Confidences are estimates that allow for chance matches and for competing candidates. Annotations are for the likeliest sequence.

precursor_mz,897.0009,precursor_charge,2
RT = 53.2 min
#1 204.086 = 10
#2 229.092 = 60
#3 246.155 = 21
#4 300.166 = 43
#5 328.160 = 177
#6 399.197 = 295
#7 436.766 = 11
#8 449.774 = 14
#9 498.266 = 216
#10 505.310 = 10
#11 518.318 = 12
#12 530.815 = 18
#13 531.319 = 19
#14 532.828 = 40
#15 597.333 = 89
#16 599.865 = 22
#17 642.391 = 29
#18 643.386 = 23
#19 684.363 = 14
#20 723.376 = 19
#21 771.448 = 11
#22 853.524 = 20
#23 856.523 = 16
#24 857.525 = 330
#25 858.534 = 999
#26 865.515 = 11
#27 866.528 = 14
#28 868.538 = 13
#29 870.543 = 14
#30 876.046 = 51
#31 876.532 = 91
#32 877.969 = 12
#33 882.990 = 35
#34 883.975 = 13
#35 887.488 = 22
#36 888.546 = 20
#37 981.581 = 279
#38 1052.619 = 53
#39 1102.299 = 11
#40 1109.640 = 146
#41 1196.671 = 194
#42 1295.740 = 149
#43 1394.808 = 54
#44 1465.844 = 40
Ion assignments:
246.155 y2
643.386 y6
771.448 y7
981.581 y9
1052.619 y10
1109.640 y11
1196.671 y12
1295.740 y13
1394.808 y14
1465.844 y15
229.092 b2
328.160 b3
399.197 b4
498.266 b5
597.333 b6
684.363 b7
723.376 b8-H2O
300.166 a3
Putative peptide: [Carbamyl]-ANVAVVSGAPLQGQLVAR (99%)
Modifications: carbamylation on the N-terminus
Calculated monoisotopic mass: 1791.9955 Da
Protein match: Syntenin-1 (SDCBP, O00560)
Protein's organism: Homo sapiens
Precursor neutral mass: 1791.987 Da
Order not shown by the fragments: A1-N2, P10-L11, G13-V16, A17-R18

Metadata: The sample was sourced from Homo sapiens. Experimental condition: strain: BT-474; material: cultured breast cancer cells; extract: full proteome, hydrophilic strong anion exchange fractionation; fraction: 1. The digesting enzyme was trypsin. Fragmentation by HCD.